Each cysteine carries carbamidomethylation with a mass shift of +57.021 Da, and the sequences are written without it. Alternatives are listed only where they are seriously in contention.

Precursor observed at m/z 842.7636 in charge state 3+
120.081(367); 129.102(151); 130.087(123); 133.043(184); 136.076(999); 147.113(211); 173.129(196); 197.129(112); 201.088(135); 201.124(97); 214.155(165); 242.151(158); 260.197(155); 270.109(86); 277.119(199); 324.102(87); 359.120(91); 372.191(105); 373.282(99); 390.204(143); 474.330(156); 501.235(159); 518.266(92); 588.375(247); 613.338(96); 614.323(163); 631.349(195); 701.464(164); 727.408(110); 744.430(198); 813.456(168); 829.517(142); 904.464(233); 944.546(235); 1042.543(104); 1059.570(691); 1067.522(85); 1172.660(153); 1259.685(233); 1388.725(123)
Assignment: QLFELLCYAESIDDQLNTLLK
Assignment confidence: 99%
Modified residues: only the fixed ones
Formula: C113H180N26O37S
Calculated monoisotopic mass: 2525.2723 Da
Mass error: -1.3 ppm
Intensity explained: 95%
Cleavages seen: 18 of 20
Order taken from the database: Q1-L2, F3-E4
Labelled peaks:
120.081(367) (imm(F)); 129.102(151) (y1-H2O+); 130.087(123) (y1-NH3+); 133.043(184) (imm(C(cam))); 136.076(999) (imm(Y)); 147.113(211) (y1+); 173.129(196) (SI-CO internal); 197.129(112) (?); 201.088(135) (AE internal); 201.124(97) (SI internal); 214.155(165) (a2+); 242.151(158) (b2+); 260.197(155) (y2+); 270.109(86) (?); 277.119(199) (FE internal); 324.102(87) (CY internal); 359.120(91) (DDQ internal); 372.191(105) (b3-NH3+); 373.282(99) (y3+); 390.204(143) (LFE internal); 474.330(156) (y4+); 501.235(159) (b4-NH3+); 518.266(92) (b4+); 588.375(247) (y5+); 613.338(96) (b5-H2O+); 614.323(163) (b5-NH3+); 631.349(195) (b5+); 701.464(164) (y6+); 727.408(110) (b6-NH3+); 744.430(198) (b6+); 813.456(168) (?); 829.517(142) (y7+); 904.464(233) (b7+); 944.546(235) (y8+); 1042.543(104) (y9-NH3+); 1059.570(691) (y9+); 1067.522(85) (b8+); 1172.660(153) (y10+); 1259.685(233) (y11+); 1388.725(123) (y12+)

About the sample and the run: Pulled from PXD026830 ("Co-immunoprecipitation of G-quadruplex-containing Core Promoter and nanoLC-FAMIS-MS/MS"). The sample was sourced from Homo sapiens. Recorded for this sample: strain: HEK293T; material: nuclear extract; extract: pull-down with biotinylated G4-containing core promoter DNA; treatment: TMPyP4; dose: 20 µM. Proteins were subjected to digestion with trypsin. Mass spectrometer: Orbitrap Exploris 480. Fragmentation method: HCD.